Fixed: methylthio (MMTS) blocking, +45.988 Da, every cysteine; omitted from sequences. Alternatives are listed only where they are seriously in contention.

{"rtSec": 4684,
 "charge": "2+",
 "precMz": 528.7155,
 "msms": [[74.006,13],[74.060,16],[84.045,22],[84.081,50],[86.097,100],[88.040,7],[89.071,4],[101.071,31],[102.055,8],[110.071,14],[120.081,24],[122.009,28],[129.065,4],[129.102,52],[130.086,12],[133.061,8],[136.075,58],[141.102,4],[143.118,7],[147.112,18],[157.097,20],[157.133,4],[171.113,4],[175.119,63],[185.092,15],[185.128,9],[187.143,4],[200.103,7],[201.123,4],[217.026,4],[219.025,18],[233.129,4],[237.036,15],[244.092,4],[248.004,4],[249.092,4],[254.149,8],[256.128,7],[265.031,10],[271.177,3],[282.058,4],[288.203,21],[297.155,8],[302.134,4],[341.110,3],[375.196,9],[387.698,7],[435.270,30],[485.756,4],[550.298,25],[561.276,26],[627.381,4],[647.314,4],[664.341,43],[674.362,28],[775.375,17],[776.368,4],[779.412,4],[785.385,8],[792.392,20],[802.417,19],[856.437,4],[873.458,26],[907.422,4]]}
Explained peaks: y1 +R = 175.119, y2 +L = 288.203, y3 +F = 435.270, y4 +D = 550.298, y5 +N = 664.341, y6 +Q = 792.392, y7 +D = 907.422, b2 +CD = 265.031, y2-NH3 = 271.177, y5-NH3 = 647.314, y6-NH3 = 775.375, y6-H2O^2 = 387.698, a1 = 122.009, a2 = 237.036, DQ internal = 244.092, imm(Q-NH3) = 84.045, imm(L/I) = 86.097, imm(D) = 88.040, imm(Q) = 101.071, imm(F) = 120.081
Leading candidate: CDQNDFLR
Probability: 0.99
Mods: only the fixed ones
Elemental formula: C42H65N13O15S2
Error: -0.0 ppm
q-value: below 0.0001

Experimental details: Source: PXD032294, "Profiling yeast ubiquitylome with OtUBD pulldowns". The sample under study is from Saccharomyces cerevisiae. The enzyme used for digestion was trypsin. Tandem mass spectra were obtained on Q Exactive.